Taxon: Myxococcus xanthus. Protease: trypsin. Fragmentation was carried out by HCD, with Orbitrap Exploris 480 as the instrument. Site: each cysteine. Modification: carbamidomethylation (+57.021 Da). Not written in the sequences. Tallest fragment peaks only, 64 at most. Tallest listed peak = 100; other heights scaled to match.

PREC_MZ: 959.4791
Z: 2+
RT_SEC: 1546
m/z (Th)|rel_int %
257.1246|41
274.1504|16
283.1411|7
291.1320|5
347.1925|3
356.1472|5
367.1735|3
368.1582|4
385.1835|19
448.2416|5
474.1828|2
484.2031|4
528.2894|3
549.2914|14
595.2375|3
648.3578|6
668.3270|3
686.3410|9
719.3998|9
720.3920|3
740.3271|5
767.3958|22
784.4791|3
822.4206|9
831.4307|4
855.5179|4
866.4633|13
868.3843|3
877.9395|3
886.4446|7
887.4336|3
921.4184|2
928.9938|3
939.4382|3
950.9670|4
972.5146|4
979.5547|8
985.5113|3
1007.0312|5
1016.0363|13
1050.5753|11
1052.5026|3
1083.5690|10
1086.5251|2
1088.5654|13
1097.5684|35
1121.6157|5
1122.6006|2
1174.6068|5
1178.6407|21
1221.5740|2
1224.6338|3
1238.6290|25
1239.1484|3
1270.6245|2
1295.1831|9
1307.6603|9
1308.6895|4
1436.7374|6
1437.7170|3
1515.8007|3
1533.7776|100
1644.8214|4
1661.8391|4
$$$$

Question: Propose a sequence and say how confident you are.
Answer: GAQQPEEGAALFAVTTAEK
Confidence: 99%

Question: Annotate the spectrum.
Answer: b3 (257.12), y3 (347.19), int(PEE) (356.15), b4-H2O (367.17), b4-NH3 (368.16), b4 (385.18), y4 (448.24), int(QPEE) (484.20), y5 (549.29), y6 (648.36), y7 (719.40), b7 (740.33), y15²⁺ (767.40), y16-H2O²⁺ (822.42), y16²⁺ (831.43), y8 (866.46), b9 (868.38), y17-H2O²⁺ (886.44), b10-H2O (921.42), prec-NH3²⁺ (950.97), y9 (979.55), y10 (1050.58), b11 (1052.50), y11 (1121.62), y12 (1178.64), b13 (1270.62), y13 (1307.66), y14 (1436.74), y15 (1533.78), y16-NH3 (1644.82), y16 (1661.84)

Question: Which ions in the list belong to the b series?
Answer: b3, b4, b7, b9, b11 and b13.

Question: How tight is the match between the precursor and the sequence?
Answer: Theoretical m/z = 959.4813, thus error = -2.3 ppm.

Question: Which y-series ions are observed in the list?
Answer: y3, y4, y5, y6, y7, y8, y9, y10, y11, y12, y13, y14, y15 and y16.

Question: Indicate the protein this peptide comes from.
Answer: Polyketide synthase (BHS09_17005, A0AAE6G0B3), residues 1211 to 1229 (other genes whose proteins hold it: 1).